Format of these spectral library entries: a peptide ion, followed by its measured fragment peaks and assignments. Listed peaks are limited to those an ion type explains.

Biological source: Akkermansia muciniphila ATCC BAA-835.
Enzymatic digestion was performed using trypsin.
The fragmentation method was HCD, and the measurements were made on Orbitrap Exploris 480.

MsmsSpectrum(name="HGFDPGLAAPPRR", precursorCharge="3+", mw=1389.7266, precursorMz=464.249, mass_to_charge=[110.071,112.087,120.081,155.081,167.093,175.119,195.088,263.166,298.685,324.146,334.205,457.182,458.579,459.270,467.782,508.298,525.329,579.333,596.362,598.829,599.332,611.256,627.341,650.377,667.403,724.341,795.379,866.405], h=[49,3,3,3,3,18,13,7,3,2,3,18,3,3,100,8,14,3,5,6,8,14,32,4,3,7,4,3], ann=["imm. H","imm. R-NH3","imm. F","int. PG","a2","y1","b2","y4²⁺","y5²⁺","b3-H2O","y6²⁺","b4","parent-NH3³⁺","y9-NH3²⁺","y9²⁺","y4-NH3","y4","y5-NH3","y5","y11²⁺","y11²⁺+i","b6","y12²⁺","y6-NH3","y6","b7","b8","b9"])
Reliability: 0.99

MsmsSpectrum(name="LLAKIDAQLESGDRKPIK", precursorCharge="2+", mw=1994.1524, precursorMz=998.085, mass_to_charge=[129.102,199.180,200.139,227.175,298.212,357.252,426.308,485.345,539.390,641.447,654.418,725.455,785.437,813.493,819.968,849.484,849.981,853.516,868.496,876.500,885.004,900.527,925.030,925.531,989.080,989.577,1029.573,1095.641,1142.647,1270.717,1341.747,1354.706,1456.776,1569.855,1638.932], h=[36,8,28,19,11,23,16,6,32,32,34,9,6,6,12,17,20,11,10,9,29,18,35,53,52,100,17,8,19,15,37,13,41,23,8], ann=["y1-H2O","a2","int. AK","b2","b3","y3","b4","y4","b5","y5","b6","b7","y14²⁺","y7","b15²⁺","y15²⁺","y15²⁺+i","b8","b16²⁺","y16-NH3²⁺","y16²⁺","y8","b17²⁺","b17²⁺+i","parent-H2O²⁺","parent-NH3²⁺","y9","b10","y10","y11","y12","b13","y13","y14","b15"])
Reliability: 0.99

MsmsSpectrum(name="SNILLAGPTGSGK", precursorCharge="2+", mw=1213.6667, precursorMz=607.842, mass_to_charge=[129.102,174.088,185.055,186.125,199.180,202.082,227.175,287.171,291.167,315.166,348.188,400.258,411.223,428.249,541.340,546.288,585.294,603.309,656.334,674.346,769.425,787.430,900.515,1013.599], h=[49,4,6,4,6,100,7,10,6,69,9,5,5,25,6,27,7,79,6,93,4,86,58,8], ann=["y1-H2O","a2","b2-NH3","y2-H2O","int. IL-CO","b2","int. IL","a3","y3","b3","y4","a4","b4-NH3","b4","b5","y6","y7-H2O","y7","y8-H2O","y8","y9-H2O","y9","y10","y11"])
Reliability: 0.99

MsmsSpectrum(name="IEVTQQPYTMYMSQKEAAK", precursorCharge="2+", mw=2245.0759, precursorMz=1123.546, mass_to_charge=[230.113,243.134,257.124,289.187,329.182,342.202,358.172,418.230,425.240,443.251,457.244,546.325,553.296,571.310,681.358,682.341,699.367,761.415,774.367,829.383,829.886,892.456,893.912,902.424,952.948,1002.475,1055.520,1115.038,1186.561,1287.608,1450.666,1530.699,1547.724,1658.768,1675.779], h=[11,27,12,5,5,14,17,6,10,14,6,5,7,14,6,8,22,12,12,5,10,10,6,6,11,10,15,14,10,11,7,5,100,8,9], ann=["int. TQ","b2","int. QQ","y3","int. VTQ","b3","int. TQQ","y4","b4-H2O","b4","int. VTQQ","y5","b5-H2O","b5","b6-H2O","b6-NH3","b6","y7","y13²⁺","y14-H2O²⁺","y14-NH3²⁺","y8","y15-NH3²⁺","y15²⁺","y16²⁺","y17²⁺","y9","parent-NH3²⁺","y10","y11","y12","y13-NH3","y13","y14-NH3","y14"])
Reliability: 0.99